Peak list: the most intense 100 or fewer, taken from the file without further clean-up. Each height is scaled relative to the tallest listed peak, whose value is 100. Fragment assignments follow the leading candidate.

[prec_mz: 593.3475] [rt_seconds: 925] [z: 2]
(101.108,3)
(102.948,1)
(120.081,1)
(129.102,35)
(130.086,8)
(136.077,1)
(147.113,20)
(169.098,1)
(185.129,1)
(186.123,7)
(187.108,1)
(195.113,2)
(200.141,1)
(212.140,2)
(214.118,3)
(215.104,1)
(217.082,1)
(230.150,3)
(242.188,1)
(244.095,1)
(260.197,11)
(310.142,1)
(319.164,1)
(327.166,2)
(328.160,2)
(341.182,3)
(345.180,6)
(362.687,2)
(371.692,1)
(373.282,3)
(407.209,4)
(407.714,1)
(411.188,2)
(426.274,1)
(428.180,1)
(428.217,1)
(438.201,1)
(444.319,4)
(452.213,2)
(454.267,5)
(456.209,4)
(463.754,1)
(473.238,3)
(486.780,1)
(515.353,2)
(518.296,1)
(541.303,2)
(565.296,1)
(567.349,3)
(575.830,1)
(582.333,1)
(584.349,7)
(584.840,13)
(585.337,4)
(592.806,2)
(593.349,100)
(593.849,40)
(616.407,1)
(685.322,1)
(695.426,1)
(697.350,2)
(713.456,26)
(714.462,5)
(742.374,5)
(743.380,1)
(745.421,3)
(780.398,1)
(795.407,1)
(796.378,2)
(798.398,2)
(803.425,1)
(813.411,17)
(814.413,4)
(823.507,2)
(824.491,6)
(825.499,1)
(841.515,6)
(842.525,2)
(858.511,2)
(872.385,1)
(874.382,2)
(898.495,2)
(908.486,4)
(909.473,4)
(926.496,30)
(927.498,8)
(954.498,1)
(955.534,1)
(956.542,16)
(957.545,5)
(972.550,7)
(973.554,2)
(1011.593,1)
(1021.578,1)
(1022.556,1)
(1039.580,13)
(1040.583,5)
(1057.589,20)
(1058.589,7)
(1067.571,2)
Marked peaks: precursor(2+) 593.35; precursor(2+) isotope 593.85; y1-18 129.10; b9 926.50; y7 713.46; y1 147.11; y10 1057.59; b8 813.41; y9 956.54; b10 1039.58; y2 260.20; y1-17 130.09; b9 isotope 927.50; y10 isotope 1058.59; y8 841.52; y8-17 824.49; b3 345.18; y7 isotope 714.46; int. PTAAL 454.27; b10 isotope 1040.58; b7 742.37; y9 isotope 957.55; b8 isotope 814.41; b8(2+) 407.21; b9-18 908.49; b4-17 456.21; b9-17 909.47; y4 444.32; a1 101.11; int. PTAALI 567.35; y3 373.28; int. PTAA 341.18; b4 473.24; b2 230.15; a9 898.50; b7-18(2+) 362.69; b8-17 796.38; b3-18 327.17; y8 isotope 842.53; b2-18 212.14; y8-18 823.51; y5 515.35; b8-18 795.41; y6 616.41; y8-17 isotope 825.50; int. AL 185.13; int. TD 217.08; b8(2+) isotope 407.71; b9(2+) 463.75; b10-17 1022.56; int. DQ 244.10; b7 isotope 743.38; y2-18 242.19; b7(2+) 371.69; b10-18 1021.58
What it could be: {"KTDQPTAALIK": 0.99}
Elemental formula: C52H92N14O17
Monoisotopic mass: 1184.6765 Da
Error: +3.3 ppm
Bond coverage: 10 of 10
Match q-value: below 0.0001
Source protein: Sulfatase (Celly_0452, F0R9G5)
Taxon: Cellulophaga lytica
Neutral mass: 1184.680 Da
Order taken from the database: none

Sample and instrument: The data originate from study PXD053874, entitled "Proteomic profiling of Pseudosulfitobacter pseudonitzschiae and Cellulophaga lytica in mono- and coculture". Species listed for the study: Cellulophaga lytica and Pseudosulfitobacter pseudonitzschiae. Conditions of this sample: material: cells from agar colonies; medium: RMAR agar (1.2% agar). Digest: trypsin. Instrument: Orbitrap Exploris 480 (fragmentation by HCD).